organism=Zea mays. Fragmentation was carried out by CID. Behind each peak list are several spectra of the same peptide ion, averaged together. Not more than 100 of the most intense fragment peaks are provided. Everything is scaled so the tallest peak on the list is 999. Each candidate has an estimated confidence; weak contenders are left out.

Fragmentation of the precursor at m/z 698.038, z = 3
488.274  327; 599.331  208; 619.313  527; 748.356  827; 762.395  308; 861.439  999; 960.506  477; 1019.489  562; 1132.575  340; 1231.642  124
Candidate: KLEDLYEQIVLEMAELR
Confidence in the match: near certain, 99%
Other possibilities: none found
PTMs: none
Cleavages seen: 8 of 16
Marked peaks: 488.274 -> y4, 599.331 -> b5, 619.313 -> y5, 748.356 -> y6, 762.395 -> b6, 861.439 -> y7, 960.506 -> y8, 1019.489 -> b8, 1132.575 -> b9, 1231.642 -> b10